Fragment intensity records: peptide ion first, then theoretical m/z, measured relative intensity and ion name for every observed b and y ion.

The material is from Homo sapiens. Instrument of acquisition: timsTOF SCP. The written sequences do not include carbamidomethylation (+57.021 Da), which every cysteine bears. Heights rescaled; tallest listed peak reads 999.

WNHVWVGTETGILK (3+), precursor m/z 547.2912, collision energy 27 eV
362.172 711 b5++
381.224 769 y7++
409.735 559 y8++
411.706 654 b6++
438.188 555 b3
440.217 999 b7++
531.350 251 y5
537.257 335 b4
660.393 513 y6
723.336 492 b5
761.440 225 y7
818.462 429 y8
879.426 398 b7
917.530 235 y9

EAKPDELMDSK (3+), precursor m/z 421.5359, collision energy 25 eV
349.172 658 y3
361.673 726 y6++
480.212 572 y4
593.296 999 y5
670.304 615 b6
783.388 854 b7

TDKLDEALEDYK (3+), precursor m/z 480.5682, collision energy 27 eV
217.082 569 b2
310.176 751 y2
334.169 543 y5++
351.669 664 b6++
387.187 539 b7++
425.203 591 y3
458.261 200 b4
554.246 999 y4
573.288 617 b5
612.311 456 y10++
667.330 821 y5
669.825 352 y11++
702.330 565 b6
738.367 282 y6
773.368 599 b7
867.409 578 y7
886.452 243 b8
982.436 221 y8
1015.494 495 b9
1095.521 282 y9

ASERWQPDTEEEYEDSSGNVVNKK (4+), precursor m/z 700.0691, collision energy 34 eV
379.683 766 b6++
389.251 297 y3
423.246 335 y8++
444.220 290 b4
466.762 501 y9++
485.723 319 b8++
488.319 377 y4
524.275 335 y10++
536.246 393 b9++
587.388 204 y5
588.796 246 y11++
600.768 431 b10++
630.299 358 b5
670.328 335 y12++
701.430 211 y6
734.849 999 y13++
758.358 766 b6
758.452 217 y7
799.371 428 y14++
845.484 246 y8
863.892 658 y15++
914.416 38 y16++
932.516 236 y9
970.438 290 b8
971.929 322 y17++
1020.456 431 y18++
1047.543 236 y10
1071.485 220 b9
1176.585 316 y11
1339.649 243 y12

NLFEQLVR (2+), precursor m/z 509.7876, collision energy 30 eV
375.203 939 b3
387.271 94 y3
515.330 658 y4
644.373 999 y5
791.441 589 y6
904.525 717 y7

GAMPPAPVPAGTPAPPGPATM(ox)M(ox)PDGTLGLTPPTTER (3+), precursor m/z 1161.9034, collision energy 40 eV
525.249 437 b6
603.310 344 y5
700.362 999 y6
721.370 302 b8
727.878 76 y14++
801.396 92 y15++
801.410 168 y7
889.460 663 b10
914.494 520 y8
971.516 697 y9
1047.529 428 b12
1135.046 923 y22++
1215.619 437 b14

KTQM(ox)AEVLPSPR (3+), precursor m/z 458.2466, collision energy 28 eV
456.257 999 y4
569.341 506 y5
576.281 746 b5
668.409 616 y6
705.324 344 b6
797.452 441 y7
804.392 454 b7

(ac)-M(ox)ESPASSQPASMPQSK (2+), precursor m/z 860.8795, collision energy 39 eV
234.145 450 y2
319.096 315 b2
406.128 459 b3
459.256 999 y4
503.181 639 b4
574.218 211 b5
590.297 432 y5
661.250 486 b6
677.329 364 y6
845.419 554 y8
876.340 324 b8
973.477 356 y9
1044.430 338 b10
1060.509 454 y10
1131.462 234 b11
1147.541 315 y11
1315.631 220 y13

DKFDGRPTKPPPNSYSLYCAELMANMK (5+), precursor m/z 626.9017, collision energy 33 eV
392.196 476 y3
463.233 507 y4
506.225 380 b4
594.274 714 y5
620.328 270 b11++
672.311 516 y11++
707.358 999 y6
836.400 555 y7
894.439 769 b16++
907.438 777 y8
950.981 864 b17++
1148.047 864 b20++

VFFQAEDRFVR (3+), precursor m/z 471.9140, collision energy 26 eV
247.144 453 b2
274.187 497 y2
346.696 999 y5++
411.217 552 y6++
421.256 420 y3
446.735 844 y7++
510.765 729 y8++
577.357 673 y4
584.299 756 y9++
657.833 883 y10++
892.464 397 y7

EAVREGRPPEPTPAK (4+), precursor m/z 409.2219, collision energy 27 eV
315.203 668 y3
416.250 443 y4
418.729 859 y8++
496.767 483 b9++
496.780 578 y9++
513.303 584 y5
561.289 999 b10++
609.815 471 b11++
642.321 303 b6
642.346 376 y6
660.339 634 b12++

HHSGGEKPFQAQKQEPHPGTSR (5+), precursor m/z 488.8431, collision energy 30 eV
275.125 351 b2
303.125 375 b6++
327.670 673 y6++
363.199 273 y3
420.220 463 y4
476.200 146 b5
489.233 746 b9++
504.746 673 y9++
517.273 999 y5
605.243 292 b6
652.810 497 b12++
654.332 439 y6
668.342 292 y12++
732.371 361 y13++
733.338 443 b7
751.385 678 y7
805.905 400 y14++
880.427 565 y8
1008.486 171 y9

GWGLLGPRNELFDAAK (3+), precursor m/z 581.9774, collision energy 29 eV
244.108 304 b2
289.187 351 y3
301.130 127 b3
404.214 174 y4
414.214 264 b4
527.298 300 b5
551.282 250 y5
580.807 344 y10++
584.319 33 b6
609.317 373 y11++
665.859 999 y12++
722.401 185 y13++
750.912 956 y14++